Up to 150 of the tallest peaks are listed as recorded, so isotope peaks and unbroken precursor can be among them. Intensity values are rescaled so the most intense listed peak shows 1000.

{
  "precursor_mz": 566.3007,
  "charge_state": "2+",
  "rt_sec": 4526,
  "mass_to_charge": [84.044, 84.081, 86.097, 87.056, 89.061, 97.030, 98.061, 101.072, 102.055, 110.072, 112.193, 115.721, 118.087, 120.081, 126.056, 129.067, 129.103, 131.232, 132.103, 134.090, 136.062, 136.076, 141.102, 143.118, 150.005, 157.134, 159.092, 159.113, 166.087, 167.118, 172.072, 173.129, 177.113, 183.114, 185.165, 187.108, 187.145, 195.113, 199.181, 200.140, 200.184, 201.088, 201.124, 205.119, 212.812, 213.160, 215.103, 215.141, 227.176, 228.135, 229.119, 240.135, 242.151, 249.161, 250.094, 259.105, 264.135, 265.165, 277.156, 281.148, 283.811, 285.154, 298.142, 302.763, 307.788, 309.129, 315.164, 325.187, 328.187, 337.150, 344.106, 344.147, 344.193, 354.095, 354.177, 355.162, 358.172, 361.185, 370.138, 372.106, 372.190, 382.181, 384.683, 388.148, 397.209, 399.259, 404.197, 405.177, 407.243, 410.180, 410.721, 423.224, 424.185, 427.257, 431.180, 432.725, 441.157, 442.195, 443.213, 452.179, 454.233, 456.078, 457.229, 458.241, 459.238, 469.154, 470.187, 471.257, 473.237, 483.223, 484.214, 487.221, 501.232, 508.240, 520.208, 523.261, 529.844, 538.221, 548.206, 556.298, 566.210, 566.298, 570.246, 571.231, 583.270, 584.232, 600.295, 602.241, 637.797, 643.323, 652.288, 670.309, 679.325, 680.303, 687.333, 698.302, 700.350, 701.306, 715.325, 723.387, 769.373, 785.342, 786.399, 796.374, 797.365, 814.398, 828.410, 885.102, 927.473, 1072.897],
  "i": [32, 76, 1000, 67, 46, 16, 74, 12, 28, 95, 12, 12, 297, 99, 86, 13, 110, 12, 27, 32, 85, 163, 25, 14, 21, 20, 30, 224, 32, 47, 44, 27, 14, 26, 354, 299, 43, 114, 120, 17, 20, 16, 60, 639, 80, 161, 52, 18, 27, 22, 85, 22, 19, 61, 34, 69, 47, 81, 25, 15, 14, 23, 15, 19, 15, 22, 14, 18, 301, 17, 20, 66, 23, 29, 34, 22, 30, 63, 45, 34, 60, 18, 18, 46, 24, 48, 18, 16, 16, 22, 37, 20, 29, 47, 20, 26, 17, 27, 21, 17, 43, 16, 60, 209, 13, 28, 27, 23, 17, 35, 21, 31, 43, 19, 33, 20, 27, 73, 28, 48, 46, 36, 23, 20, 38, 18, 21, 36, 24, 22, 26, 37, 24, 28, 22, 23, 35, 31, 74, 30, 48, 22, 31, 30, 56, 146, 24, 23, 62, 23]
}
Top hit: VLDVESGNISV
Chance of being right: 99%
Mods: none; Theoretical neutral mass: 1130.5819 Da; Precursor error: +4.4 ppm; Matched intensity: 51%; Bond coverage: 8 of 10; Protein match: Acylamino-acid-releasing enzyme (APEH, P13798); Location: 226-236; Precursor neutral mass: 1130.587 Da
Ions assigned: 118.087 (y1), 205.119 (y2), 213.160 (b2), 328.187 (b3), 427.257 (b4), 556.298 (b5), 700.350 (b7), 814.398 (b8), 927.473 (b9), 187.108 (y2-H2O), 471.257 (y5-H2O), 687.333 (y7-H2O), 786.399 (y8-H2O), 797.365 (b8-NH3), 185.165 (a2), 399.259 (a4), 566.298 (p^2+), 172.072 (internal-GN), 173.129 (internal-IS-CO), 183.114 (internal-IS-H2O), 200.140 (internal-NI-CO), 201.124 (internal-IS), 215.103 (internal-DV), 228.135 (internal-NI), 229.119 (internal-LD), 259.105 (internal-SGN), 285.154 (internal-GNI), 344.147 (internal-DVE), 372.190 (internal-SGNI), 388.148 (internal-ESGN), 431.180 (internal-DVES), 457.229 (internal-LDVE), 84.044 (imm E-H2O), 86.097 (imm L/I), 87.056 (imm N), 102.055 (imm E)

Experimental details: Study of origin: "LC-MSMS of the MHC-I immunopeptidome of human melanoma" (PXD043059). Taxonomy: Homo sapiens. Data were acquired on peptides that had not been treated with a protease. Tandem mass spectra were obtained on orbitrap.